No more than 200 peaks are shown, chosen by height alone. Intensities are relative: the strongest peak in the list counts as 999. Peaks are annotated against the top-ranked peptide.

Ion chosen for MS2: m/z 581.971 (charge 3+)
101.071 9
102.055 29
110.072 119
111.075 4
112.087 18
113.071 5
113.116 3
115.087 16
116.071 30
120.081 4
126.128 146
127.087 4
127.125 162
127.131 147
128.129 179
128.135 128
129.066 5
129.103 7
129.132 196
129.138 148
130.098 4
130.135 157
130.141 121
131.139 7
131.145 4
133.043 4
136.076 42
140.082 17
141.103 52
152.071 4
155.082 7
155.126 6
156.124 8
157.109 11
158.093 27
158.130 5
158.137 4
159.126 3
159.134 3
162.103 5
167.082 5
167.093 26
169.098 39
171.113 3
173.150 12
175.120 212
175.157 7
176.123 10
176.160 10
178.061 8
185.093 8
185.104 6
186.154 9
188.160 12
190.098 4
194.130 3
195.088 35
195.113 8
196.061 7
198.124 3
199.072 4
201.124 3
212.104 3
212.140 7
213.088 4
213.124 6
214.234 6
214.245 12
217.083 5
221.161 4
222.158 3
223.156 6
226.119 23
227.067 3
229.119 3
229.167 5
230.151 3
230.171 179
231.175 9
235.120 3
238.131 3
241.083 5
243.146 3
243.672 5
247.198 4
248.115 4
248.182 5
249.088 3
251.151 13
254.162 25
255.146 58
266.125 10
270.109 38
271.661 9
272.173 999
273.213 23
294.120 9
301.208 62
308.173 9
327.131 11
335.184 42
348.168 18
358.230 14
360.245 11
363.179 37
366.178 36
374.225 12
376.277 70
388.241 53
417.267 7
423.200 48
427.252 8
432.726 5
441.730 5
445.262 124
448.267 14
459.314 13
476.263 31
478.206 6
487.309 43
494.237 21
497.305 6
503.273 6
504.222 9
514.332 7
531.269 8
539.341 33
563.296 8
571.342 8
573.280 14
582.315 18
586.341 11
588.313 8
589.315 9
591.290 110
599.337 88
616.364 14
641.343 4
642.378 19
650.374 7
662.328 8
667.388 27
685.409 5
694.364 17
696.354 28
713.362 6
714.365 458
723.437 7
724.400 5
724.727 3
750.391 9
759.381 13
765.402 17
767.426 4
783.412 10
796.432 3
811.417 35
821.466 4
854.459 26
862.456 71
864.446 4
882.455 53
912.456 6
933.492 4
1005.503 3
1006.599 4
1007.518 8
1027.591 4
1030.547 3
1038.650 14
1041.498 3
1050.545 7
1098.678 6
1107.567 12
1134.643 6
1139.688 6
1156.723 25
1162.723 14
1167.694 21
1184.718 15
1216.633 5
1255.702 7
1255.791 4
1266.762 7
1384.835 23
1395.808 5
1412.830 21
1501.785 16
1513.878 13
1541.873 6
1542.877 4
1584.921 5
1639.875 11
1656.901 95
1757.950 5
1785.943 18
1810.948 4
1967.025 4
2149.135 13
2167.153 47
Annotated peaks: 272.173 = y2; 714.365 = b6; 175.120 = y1; 129.132 = reporter ion; 230.171 = cleaved tag; 128.129 = reporter ion; 127.125 = reporter ion; 130.135 = reporter ion; 129.138 = reporter ion; 127.131 = reporter ion; 126.128 = reporter ion; 128.135 = reporter ion; 445.262 = b3; 130.141 = reporter ion; 110.072 = immonium H; 591.290 = int(PAGHLD); 599.337 = b5; 862.456 = y8; 301.208 = b1; 255.146 = y2-NH3; 388.241 = b2; 882.455 = b8; 141.103 = int(PA-CO); 423.200 = int(GHLD); 169.098 = int(PA); 270.109 = int(PGD); 363.179 = int(PAGH); 366.178 = int(HLD); 195.088 = int(GH); 811.417 = b7; 476.263 = int(PAGHL); 696.354 = b6-H2O; 158.093 = y1-NH3; 854.459 = a8; 167.093 = int(GH-CO); 254.162 = y2-H2O; 226.119 = int(PAG); 273.213 = a1; 112.087 = immonium R-NH3; 694.364 = y6; 765.402 = y7; 251.151 = int(HL); 1107.567 = b11; 157.109 = y1-H2O; 327.131 = int(GPGD); 360.245 = a2; 176.123 = y1 isotope; 266.125 = int(AGH); 101.071 = int(AG-CO); 231.175 = cleaved tag isotope; 308.173 = int(GHL); 427.252 = b3-H2O; 185.093 = int(DP-CO); 531.269 = int(PAPAGH); 571.342 = a5; 417.267 = a3; 131.139 = reporter ion; 1050.545 = b10; 155.082 = int(GP); 223.156 = int(HL-CO); 129.066 = int(AG); 127.087 = int(GP-CO); 213.088 = int(DP); 131.145 = reporter ion; 111.075 = immonium H isotope; 933.492 = y9; 864.446 = b8-H2O; 212.104 = int(GPG); 1030.547 = y10; 201.124 = int(LD-CO); 229.119 = int(LD)
Top candidate: (tmt)-ASGPGDPAPAGHLDPR - 0.99
Modifications: a TMT 6/10/11-plex tag on the N-terminus
Monoisotopic mass: 1742.8903 Da
Backbone bonds with an ion: 12 of 15
Taxon: Homo sapiens
Order not shown by the fragments: P4-G5, H12-D14

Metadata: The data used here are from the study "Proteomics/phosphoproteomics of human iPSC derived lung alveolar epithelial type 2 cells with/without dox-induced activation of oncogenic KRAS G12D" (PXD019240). The sample comes from Homo sapiens. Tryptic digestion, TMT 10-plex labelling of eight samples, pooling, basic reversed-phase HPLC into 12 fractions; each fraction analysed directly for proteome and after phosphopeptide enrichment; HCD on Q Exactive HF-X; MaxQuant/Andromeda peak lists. Sample conditions: strain: iPSC line with NKX2-1 GFP and SFTPC tdTomato reporters; material: iPSC-derived alveolar epithelial type 2 cells; genotype: doxycycline-inducible KRAS G12D in AAVS1; extract: whole proteome; tmt mix: doxycycline vs vehicle. The peptides result from digestion with trypsin. Recorded on Q Exactive HF-X. Where isotope peaks gave a fragment's charge, it was converted to its singly charged m/z.